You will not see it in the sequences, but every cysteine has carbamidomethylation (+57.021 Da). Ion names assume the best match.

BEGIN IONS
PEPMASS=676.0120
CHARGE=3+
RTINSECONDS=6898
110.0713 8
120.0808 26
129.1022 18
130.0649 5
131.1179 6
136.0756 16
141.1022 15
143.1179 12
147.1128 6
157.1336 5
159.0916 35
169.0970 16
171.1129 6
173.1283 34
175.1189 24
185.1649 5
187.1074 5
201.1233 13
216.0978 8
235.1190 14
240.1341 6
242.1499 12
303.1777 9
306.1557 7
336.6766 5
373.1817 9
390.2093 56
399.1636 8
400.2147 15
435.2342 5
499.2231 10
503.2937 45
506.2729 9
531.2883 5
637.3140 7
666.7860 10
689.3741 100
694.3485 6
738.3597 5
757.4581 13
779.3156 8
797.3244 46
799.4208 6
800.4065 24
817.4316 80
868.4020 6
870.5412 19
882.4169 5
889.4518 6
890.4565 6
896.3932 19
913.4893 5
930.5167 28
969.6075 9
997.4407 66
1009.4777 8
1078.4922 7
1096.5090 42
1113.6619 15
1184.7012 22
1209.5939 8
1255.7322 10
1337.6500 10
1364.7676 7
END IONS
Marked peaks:
ion	m/z
y1 +R	175.1189
y2 +Q	303.1777
y3 +S	390.2093
y4 +I	503.2937
y5 +W	689.3741
y6 +Q	817.4316
y7 +L	930.5167
b2 +SI	201.1233
b4 +PH	435.2342
b5 +A	506.2729
b6 +M	637.3140
b7 +T	738.3597
b9 +GS	882.4169
b10 +D	997.4407
b10++	499.2231
b11 +V	1096.5090
b12 +L	1209.5939
b13 +Q	1337.6500
y3-NH3	373.1817
y5-NH3++	336.6766
y6-H2O	799.4208
y6-NH3	800.4065
y6-H2O++	400.2147
y7-NH3	913.4893
b11-H2O	1078.4922
a2	173.1283
internal-SQ	216.0978
internal-PH	235.1190
internal-LQ	242.1499
internal-PHA	306.1557
immonium H	110.0713
immonium W	159.0916
ID: SIPHAMTGSDVLQWISQR [confident]
Modifications: none | Elemental formula: C88H140N26O27S | Calculated monoisotopic mass: 2025.0102 Da | Explained intensity: 66% | Bonds covered: 14 of 17 | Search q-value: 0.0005 | Organism: Bos taurus | Observed mass: 2025.014 Da | Specificity: one end was not made by the enzyme | Residues the ladder does not order: S1-I2, P3-H4, G8-S9

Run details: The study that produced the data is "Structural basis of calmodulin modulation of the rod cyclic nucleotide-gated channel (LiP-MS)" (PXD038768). Species sampled: Bos taurus. Experimental condition: material: rod outer segment membranes. Proteolytic enzyme: trypsin. How were the spectra acquired? On Orbitrap Exploris 480, using HCD.